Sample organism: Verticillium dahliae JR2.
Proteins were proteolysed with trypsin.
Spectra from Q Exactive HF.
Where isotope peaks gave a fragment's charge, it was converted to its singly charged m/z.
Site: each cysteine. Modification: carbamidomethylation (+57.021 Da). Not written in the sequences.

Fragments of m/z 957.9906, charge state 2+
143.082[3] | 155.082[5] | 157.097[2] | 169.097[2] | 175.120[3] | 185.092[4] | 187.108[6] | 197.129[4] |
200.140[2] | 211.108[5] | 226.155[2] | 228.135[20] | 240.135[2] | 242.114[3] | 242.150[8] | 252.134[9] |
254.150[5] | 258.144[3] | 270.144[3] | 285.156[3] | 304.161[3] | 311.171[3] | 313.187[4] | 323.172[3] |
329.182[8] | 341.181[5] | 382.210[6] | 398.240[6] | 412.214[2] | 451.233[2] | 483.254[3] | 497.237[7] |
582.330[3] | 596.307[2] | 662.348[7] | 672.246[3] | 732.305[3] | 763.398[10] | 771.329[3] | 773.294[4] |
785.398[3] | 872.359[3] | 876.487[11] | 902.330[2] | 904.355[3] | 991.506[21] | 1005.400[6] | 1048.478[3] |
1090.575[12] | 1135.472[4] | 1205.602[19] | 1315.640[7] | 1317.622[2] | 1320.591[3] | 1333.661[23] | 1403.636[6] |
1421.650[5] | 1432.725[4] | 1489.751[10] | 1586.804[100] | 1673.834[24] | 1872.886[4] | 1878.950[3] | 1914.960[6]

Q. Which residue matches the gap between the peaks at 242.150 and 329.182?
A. gap=87.032; residue=serine (S); residue mass=87.032

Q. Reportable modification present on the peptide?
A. No, there is none to report.

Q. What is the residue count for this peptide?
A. Length: 19 residues.

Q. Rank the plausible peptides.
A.
  AAVSPGVQDVDLTSSAIER (confidence 0.99)

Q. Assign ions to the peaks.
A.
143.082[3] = b2+ | 155.082[5] = int(PG) | 157.097[2] = int(GV) | 169.097[2] = int(VS-H2O) | 175.120[3] = y1+ | 185.092[4] = int(SP) | 187.108[6] = int(VS) | 197.129[4] = ? |
200.140[2] = int(VQ-CO) | 211.108[5] = ? | 226.155[2] = ? | 228.135[20] = int(VQ) | 240.135[2] = int(AVS-H2O) | 242.114[3] = int(SPG) | 242.150[8] = b3+ | 252.134[9] = ? |
254.150[5] = int(PGV) | 258.144[3] = int(AVS) | 270.144[3] = ? | 285.156[3] = int(GVQ) | 304.161[3] = y2+ | 311.171[3] = b4-H2O+ | 313.187[4] = ? | 323.172[3] = ? |
329.182[8] = b4+ | 341.181[5] = int(VSPG) | 382.210[6] = int(PGVQ) | 398.240[6] = ? | 412.214[2] = ? | 451.233[2] = ? | 483.254[3] = b6+ | 497.237[7] = int(PGVQD) |
582.330[3] = b7+ | 596.307[2] = int(PGVQDV) | 662.348[7] = y6+ | 672.246[3] = ? | 732.305[3] = ? | 763.398[10] = y7+ | 771.329[3] = ? | 773.294[4] = ? |
785.398[3] = y15-NH3++ | 872.359[3] = ? | 876.487[11] = y8+ | 902.330[2] = ? | 904.355[3] = ? | 991.506[21] = y9+ | 1005.400[6] = ? | 1048.478[3] = ? |
1090.575[12] = y10+ | 1135.472[4] = ? | 1205.602[19] = y11+ | 1315.640[7] = y12-H2O+ | 1317.622[2] = ? | 1320.591[3] = ? | 1333.661[23] = y12+ | 1403.636[6] = ? |
1421.650[5] = ? | 1432.725[4] = y13+ | 1489.751[10] = y14+ | 1586.804[100] = y15+ | 1673.834[24] = y16+ | 1872.886[4] = ? | 1878.950[3] = ? | 1914.960[6] = ?

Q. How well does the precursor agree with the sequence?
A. The mass error is -1.5 ppm, as the calculated m/z is 957.9920.

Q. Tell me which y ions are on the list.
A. y1, y2, y6, y7, y8, y9, y10, y11, y12, y13, y14, y15 and y16.

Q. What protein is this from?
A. Branched-chain-amino-acid aminotransferase (BJF96_g3844, A0AA45AN73), residues 4 to 22; the same sequence is also encoded elsewhere (other genes: 1).

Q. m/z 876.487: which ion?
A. m/z 876.487: y8+, the last 8 residues (LTSSAIER), charge 1+.